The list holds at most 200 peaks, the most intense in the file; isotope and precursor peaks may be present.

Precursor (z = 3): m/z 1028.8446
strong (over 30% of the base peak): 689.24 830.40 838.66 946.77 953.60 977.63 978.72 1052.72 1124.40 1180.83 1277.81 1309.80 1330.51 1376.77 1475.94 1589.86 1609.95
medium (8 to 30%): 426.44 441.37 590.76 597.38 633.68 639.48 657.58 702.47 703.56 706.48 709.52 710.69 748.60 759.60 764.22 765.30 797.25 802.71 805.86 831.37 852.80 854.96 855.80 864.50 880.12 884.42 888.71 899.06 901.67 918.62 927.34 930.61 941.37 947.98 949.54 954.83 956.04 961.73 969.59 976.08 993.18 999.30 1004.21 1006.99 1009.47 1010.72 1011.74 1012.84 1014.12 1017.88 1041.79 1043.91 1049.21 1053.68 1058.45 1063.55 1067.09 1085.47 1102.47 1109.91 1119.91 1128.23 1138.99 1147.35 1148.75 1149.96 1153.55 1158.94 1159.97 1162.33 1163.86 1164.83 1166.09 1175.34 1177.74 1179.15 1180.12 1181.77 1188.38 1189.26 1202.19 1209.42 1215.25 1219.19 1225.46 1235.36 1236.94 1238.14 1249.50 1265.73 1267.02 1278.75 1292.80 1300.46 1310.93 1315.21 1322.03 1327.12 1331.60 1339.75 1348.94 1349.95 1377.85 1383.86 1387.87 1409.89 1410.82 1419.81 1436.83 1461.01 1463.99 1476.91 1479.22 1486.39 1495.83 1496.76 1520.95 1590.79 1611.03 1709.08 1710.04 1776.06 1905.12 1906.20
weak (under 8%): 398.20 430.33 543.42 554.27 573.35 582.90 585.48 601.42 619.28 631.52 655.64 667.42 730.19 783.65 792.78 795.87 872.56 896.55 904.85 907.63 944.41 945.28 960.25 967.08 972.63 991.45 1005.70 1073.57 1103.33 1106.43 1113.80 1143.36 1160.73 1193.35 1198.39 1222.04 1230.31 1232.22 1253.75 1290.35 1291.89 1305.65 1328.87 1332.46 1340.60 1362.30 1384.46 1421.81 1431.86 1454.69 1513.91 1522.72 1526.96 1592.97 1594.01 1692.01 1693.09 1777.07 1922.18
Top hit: (cam)-RPDYIGAFWNVVNWEKVDELYNATK (prob. 0.55); or RPD(cam)YIGAFWNVVNWEKVDELYNATK (prob. 0.05); or something unlisted (prob. 0.40)
Observed mass: 3083.512 Da
Fragment assignments for the leading candidate: {"977.63": "b8", "1124.40": "b18(2+)", "689.24": "b11(2+)", "1475.94": "b12", "953.60": "y8", "1052.72": "y9", "1330.51": "y22(2+)", "1589.86": "b13", "1277.81": "b10", "1376.77": "b11", "1180.83": "y10", "946.77": "b23(3+)", "838.66": "y7", "1309.80": "y11", "978.72": "b8+i", "1609.95": "y13", "702.47": "b5", "1163.86": "y19(2+) or b9", "1905.12": "b15 or y16-NH3", "1611.03": "y13+i", "1495.83": "y12", "1476.91": "b12+i", "639.48": "b10(2+)", "709.52": "y6", "1377.85": "b11+i", "1590.79": "b13+i", "1310.93": "y11+i", "748.60": "y12(2+)", "1278.75": "b10+i", "426.44": "b3", "1128.23": "y18(2+)", "1709.08": "y14", "1053.68": "y9+i", "961.73": "y16(2+)", "759.60": "b6", "1181.77": "y10+i", "1383.86": "b22(2+)", "710.69": "y6+i", "888.71": "b14(2+)", "703.56": "b5+i", "1776.06": "b14", "1710.04": "y14+i", "1292.80": "y11-NH3", "1496.76": "y12+i", "1387.87": "y23(2+)", "655.64": "y11(2+)", "1692.01": "y14-NH3", "1777.07": "b14+i", "904.85": "y15(2+)", "1291.89": "y11-H2O", "1922.18": "y16", "1693.09": "y14-NH3+i"}

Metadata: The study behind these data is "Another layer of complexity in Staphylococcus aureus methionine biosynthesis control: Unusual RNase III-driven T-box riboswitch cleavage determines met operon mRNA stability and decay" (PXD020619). The material is from Staphylococcus aureus subsp. aureus str. Newman. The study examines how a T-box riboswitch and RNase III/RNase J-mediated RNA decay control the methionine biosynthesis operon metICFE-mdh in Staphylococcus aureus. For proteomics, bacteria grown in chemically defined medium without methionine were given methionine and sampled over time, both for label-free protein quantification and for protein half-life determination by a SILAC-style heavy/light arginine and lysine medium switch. Proteins were proteolysed with trypsin. Tandem mass spectra were obtained by CID. Fragment tolerance: 0.5 m/z.